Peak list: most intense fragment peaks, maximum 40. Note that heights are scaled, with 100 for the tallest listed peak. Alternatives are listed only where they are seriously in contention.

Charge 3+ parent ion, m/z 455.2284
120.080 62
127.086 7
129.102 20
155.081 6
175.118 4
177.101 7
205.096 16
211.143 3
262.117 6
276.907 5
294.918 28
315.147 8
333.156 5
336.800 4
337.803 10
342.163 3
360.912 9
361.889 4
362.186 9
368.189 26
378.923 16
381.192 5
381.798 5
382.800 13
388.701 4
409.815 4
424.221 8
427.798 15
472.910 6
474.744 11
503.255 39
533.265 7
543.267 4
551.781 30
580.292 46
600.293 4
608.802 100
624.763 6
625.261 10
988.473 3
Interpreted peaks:
- 120.080: imm F
- 127.086: int. GP-CO
- 155.081: int. GP
- 175.118: y1
- 177.101: a2
- 205.096: b2
- 262.117: b3
- 368.189: y11³⁺
- 388.701: y7²⁺
- 424.221: y8²⁺
- 474.744: y9²⁺
- 503.255: y10²⁺
- 533.265: y5
- 580.292: y12²⁺
- 600.293: y13-NH3²⁺
- 608.802: y13²⁺
- 988.473: y10-NH3
Ranking: {"FGGPGTASRPSSSR": "almost certain"}
Elemental formula: C56H90N20O20
Error: -0.5 ppm
Cleavages seen: 9 of 13
Protein match: Vimentin (VIM, P08670)
Position in protein: 15-28
Order not shown by the fragments: S8-R9, P10-S13

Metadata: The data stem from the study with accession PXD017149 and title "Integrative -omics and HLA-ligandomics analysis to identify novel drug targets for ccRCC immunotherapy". Sample organism: Homo sapiens. Experimental condition: material: tumor tissue; clinical group: clear cell renal cell carcinoma; extract: HLA class II peptides (Tü39 and L243 immunoprecipitation). Measurement was carried out with no protease digestion. Acquired on LTQ Orbitrap with HCD.